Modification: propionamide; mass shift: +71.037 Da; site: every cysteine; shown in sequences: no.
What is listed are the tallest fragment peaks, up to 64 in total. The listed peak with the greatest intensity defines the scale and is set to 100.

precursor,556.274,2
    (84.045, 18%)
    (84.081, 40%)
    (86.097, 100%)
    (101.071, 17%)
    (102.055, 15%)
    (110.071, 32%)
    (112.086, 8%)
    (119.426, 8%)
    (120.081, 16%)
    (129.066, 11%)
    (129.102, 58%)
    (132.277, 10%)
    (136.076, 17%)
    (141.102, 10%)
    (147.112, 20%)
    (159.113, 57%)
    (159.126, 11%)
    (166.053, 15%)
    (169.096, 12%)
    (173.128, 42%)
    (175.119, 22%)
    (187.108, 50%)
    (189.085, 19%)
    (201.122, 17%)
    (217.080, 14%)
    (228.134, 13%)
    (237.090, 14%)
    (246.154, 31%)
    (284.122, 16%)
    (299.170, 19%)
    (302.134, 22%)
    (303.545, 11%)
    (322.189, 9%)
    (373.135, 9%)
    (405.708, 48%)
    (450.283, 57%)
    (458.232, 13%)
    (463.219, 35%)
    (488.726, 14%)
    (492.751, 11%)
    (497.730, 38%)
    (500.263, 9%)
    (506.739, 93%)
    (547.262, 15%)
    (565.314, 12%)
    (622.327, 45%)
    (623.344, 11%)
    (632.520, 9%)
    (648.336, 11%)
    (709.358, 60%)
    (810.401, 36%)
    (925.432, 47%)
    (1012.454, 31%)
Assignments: 147.112 -> y1, 450.283 -> y3, 565.314 -> y4, 622.327 -> y5, 709.358 -> y6, 810.401 -> y7, 405.708 -> y7++, 925.432 -> y8, 463.219 -> y8++, 1012.454 -> y9, 506.739 -> y9++, 187.108 -> b2, 302.134 -> b3, 129.102 -> y1-H2O, 497.730 -> y9-H2O++, 169.096 -> b2-H2O, 284.122 -> b3-H2O, 159.113 -> a2, 547.262 -> prec-H2O++, 189.085 -> internal-TS, 217.080 -> internal-DT, 84.081 -> K-NH3 immonium, 112.086 -> R-NH3 immonium, 120.081 -> F immonium
Plausible peptides:
#1 VSDTSGDFRK | 99%
Modifications: none; Formula: C46H74N14O18; Cleavages seen: 8 of 9; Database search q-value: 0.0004; Taxon: Bos taurus; Neutral mass: 1110.533 Da; Cleavage: one end was not made by the enzyme; Order not fixed by the main ion series: F8-R9

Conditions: Derived from Bos taurus. Recorded for this sample: strain: German Holstein; material: kidney cortex and medulla; medium: total mixed ration, 15% crude protein. Digest: trypsin. Measurements were performed with Q Exactive HF as the instrument.